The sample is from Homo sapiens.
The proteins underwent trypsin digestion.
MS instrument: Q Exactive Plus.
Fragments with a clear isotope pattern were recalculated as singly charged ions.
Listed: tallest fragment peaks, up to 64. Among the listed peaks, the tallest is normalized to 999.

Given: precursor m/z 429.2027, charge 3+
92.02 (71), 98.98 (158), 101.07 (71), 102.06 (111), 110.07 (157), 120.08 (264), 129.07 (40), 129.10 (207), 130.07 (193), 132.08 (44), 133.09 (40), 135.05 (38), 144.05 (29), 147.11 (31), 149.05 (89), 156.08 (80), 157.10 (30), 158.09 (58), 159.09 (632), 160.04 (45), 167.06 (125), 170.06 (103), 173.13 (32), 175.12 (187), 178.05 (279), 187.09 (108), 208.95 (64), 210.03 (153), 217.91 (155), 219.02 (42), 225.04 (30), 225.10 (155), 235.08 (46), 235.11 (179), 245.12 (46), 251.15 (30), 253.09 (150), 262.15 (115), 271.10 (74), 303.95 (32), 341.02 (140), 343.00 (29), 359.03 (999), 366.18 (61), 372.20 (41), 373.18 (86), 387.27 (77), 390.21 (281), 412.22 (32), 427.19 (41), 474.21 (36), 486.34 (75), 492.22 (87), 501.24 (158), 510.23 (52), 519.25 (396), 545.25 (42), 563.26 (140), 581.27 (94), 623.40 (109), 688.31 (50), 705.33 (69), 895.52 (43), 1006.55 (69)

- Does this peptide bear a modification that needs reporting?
  Yes. To report: deamidation on N1.

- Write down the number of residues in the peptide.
  11 amino acid residues.

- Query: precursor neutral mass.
  Applying (m/z − 1.00728) × 3 yields 1284.586 Da.

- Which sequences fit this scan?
  1) N[+0.9840]HLGSAWEQSR (confidence 0.99)

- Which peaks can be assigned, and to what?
  101.07	imm(Q)
102.06	imm(E)
110.07	imm(H)
158.09	y1-NH3
159.09	imm(W)
175.12	y1
225.10	a2
235.08	b2-H2O
245.12	y2-NH3
253.09	b2
262.15	y2
366.18	b3
372.20	y3-H2O
373.18	y3-NH3
390.21	y3
492.22	b5-H2O
501.24	y4-H2O
510.23	b5
519.25	y4
563.26	b6-H2O
581.27	b6
688.31	y5-NH3
705.33	y5